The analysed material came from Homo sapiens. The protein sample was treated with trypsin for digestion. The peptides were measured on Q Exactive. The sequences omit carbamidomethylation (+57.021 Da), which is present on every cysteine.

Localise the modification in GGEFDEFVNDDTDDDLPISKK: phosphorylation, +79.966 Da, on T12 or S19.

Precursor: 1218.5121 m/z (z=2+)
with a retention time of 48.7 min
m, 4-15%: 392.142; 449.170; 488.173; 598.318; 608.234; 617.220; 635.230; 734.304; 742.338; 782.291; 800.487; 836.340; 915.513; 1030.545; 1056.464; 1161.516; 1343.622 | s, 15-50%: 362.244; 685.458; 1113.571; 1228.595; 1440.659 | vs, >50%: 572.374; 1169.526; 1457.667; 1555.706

ion(s): y3 at 362.244, y5 at 572.374 and y6 at 685.458 | fits: T12 | does not fit: S19. The location is T12: GGEFDEFVNDDT[Phospho]DDDLPISKK.

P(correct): 0.99
Ions assigned:
1457.667 → y13-98
1169.526 → precursor-98(2+)
572.374 → y5
685.458 → y6
1228.595 → y11-98
362.244 → y3
1113.571 → y10-98
392.142 → int EFD
915.513 → y8
1343.622 → y12-98
782.291 → b7
635.230 → b6
800.487 → y7
617.220 → b6-18
1030.545 → y9
488.173 → b5-18
449.170 → int GEFD